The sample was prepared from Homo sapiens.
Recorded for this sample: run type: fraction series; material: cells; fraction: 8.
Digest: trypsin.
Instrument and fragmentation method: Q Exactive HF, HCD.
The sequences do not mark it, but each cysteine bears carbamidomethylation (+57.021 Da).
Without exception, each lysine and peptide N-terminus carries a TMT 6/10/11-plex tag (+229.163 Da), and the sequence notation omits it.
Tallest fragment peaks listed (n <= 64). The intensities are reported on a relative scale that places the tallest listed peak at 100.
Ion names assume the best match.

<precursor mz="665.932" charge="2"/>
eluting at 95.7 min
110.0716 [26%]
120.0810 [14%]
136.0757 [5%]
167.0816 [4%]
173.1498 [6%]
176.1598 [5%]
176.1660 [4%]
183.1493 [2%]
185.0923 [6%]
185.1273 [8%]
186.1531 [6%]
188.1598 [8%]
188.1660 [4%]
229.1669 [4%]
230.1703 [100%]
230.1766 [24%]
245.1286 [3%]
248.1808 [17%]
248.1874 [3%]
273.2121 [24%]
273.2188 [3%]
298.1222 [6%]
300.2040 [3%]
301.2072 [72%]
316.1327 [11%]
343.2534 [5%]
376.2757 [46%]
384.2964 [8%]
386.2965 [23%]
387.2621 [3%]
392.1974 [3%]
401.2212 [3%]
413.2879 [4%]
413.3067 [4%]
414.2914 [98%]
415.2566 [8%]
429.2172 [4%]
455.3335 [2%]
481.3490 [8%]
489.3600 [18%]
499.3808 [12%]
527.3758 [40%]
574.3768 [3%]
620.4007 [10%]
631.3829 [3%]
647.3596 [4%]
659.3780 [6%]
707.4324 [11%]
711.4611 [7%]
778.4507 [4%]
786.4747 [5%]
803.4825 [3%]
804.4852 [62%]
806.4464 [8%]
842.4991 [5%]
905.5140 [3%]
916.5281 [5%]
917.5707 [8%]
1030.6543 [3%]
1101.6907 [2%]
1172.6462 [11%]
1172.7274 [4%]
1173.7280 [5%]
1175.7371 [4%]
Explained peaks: y(1)+ 376.2757 | y(2)+ 489.3600 | y(3)+ 620.4007 | y(4)+ 707.4324 | y(5)+ 804.4852 | y(6)+ 917.5707 | y(7)+ 1030.6543 | b(1)+ 301.2072 | b(2)+ 414.2914 | b(3)+ 527.3758 | b(5)+ 711.4611 | b(6)+ 842.4991 | y(5)-H2O+ 786.4747 | a(1)+ 273.2121 | a(2)+ 386.2965 | a(3)+ 499.3808 | internal PS-H2O 167.0816 | internal PS 185.0923 | internal PSM-H2O 298.1222 | internal PSM 316.1327 | internal LPSM 429.2172 | cleaved tag 230.1703
Candidate: ALLPSMIK (very strong, 99%)
PTMs: only the fixed ones
Molecular formula: C56[13C]8H113N11[15N]2O14S
Theoretical neutral mass: 1329.8460 Da
Share of listed intensity explained: 69%
Bonds covered: 7 of 7
Source protein: Dehydrogenase/reductase SDR family member 7B (DHRS7B, Q6IAN0)
Protein positions: 176-183
Taxon: Homo sapiens
Residues whose order the peaks leave open: none